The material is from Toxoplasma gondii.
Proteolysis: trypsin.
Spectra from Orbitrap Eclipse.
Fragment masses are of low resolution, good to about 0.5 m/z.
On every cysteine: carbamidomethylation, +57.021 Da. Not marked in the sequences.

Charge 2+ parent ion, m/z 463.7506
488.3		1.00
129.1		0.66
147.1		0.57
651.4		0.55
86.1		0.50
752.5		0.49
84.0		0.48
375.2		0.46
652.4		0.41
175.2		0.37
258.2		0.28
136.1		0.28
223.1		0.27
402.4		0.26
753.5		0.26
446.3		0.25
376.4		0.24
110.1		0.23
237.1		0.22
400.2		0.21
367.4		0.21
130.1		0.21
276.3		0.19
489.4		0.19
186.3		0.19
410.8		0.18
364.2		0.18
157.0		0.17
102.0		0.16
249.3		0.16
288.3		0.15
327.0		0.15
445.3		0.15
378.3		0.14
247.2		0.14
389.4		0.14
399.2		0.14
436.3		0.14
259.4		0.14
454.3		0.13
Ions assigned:
y3 +VTR 375.2
y4 +L 488.3
y5 +Y 651.4
y6 +T 752.5
a2 147.1
y1 or b2 175.2
b3-H2O or y2-H2O 258.2
y2 or b3 276.3
immonium L/I 86.1
immonium Y 136.1
y4 13C 489.4
y6 13C 753.5
Best candidate: SSTYLVTR, secure, 99%
PTMs: none; Formula: C40H67N11O14; Mass error: -0.3 ppm; Intensity explained: 46%; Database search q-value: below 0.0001; Source protein: Transmembrane protein (TGME49_217530, S8EN88); Residues: 399-406; Protein's organism: Toxoplasma gondii; Precursor neutral mass: 925.487 Da; Residues the ladder does not order: V6-R8